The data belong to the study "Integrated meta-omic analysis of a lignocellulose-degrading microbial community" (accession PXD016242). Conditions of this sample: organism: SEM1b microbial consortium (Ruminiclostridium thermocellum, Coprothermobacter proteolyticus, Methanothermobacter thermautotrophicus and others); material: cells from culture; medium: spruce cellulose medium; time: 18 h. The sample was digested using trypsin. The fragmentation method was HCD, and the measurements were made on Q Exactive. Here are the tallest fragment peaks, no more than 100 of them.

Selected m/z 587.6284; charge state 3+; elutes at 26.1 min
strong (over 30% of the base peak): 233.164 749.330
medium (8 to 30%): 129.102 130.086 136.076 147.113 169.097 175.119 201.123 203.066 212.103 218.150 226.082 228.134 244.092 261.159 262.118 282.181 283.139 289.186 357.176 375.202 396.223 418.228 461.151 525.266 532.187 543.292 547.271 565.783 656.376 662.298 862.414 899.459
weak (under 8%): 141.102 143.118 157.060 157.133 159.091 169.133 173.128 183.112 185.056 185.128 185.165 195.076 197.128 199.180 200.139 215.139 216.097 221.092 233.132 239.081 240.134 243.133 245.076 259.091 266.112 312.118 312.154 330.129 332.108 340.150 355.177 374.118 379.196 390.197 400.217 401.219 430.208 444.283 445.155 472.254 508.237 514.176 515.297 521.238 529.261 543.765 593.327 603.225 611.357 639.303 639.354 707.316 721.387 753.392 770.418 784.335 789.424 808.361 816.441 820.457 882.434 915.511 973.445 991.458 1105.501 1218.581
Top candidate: IFNPALNELSDEEAAK
Chance of being right: 99%
Modified residues: none
Formula: C77H121N19O28
Calculated mass: 1759.8628 Da
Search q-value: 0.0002
From protein: Iron-containing alcohol dehydrogenase (Cthe_0394, A3DCF3)
Location: 308-323
Species: Acetivibrio thermocellus
Order taken from the database: I1-F2
Peak annotations: 749.330 y7 | 233.164 a2 | 862.414 y8 | 662.298 y6 | 261.159 b2 | 129.102 y1-H2O | 547.271 y5 | 543.292 b5 | 289.186 y3 | 375.202 b3 | 396.223 NPAL internal | 147.113 y1 | 218.150 y2 | 212.103 NP internal | 525.266 PALNE internal | 283.139 NPA internal | 169.097 PA internal | 244.092 NE internal | 418.228 y4 | 282.181 PAL internal | 130.086 y1-NH3 | 228.134 LN internal | 201.123 y2-NH3 | 226.082 NE-H2O internal | 899.459 b8 | 262.118 FN internal | 461.151 SDEE internal | 656.376 b6 | 203.066 SD internal | 357.176 LNE internal | 245.076 DE internal | 157.133 AL-CO internal | 374.118 DEE internal | 1105.501 y10 | 332.108 SDE internal | 472.254 b4 | 770.418 b7 | 215.139 EL-CO internal | 991.458 y9 | 200.139 y2-H2O | 330.129 EEA internal | 141.102 PA-CO internal | 216.097 NE-CO internal | 529.261 y5-H2O | 753.392 b7-NH3 | 259.091 EE internal | 312.118 EEA-H2O internal | 882.434 b8-NH3 | 639.354 b6-NH3 | 430.208 FNPA internal | 185.128 AL internal | 1218.581 y11 | 973.445 y9-H2O | 400.217 y4-H2O | 445.155 DEEA internal | 515.297 a5 | 243.133 EL internal | 185.056 SD-H2O internal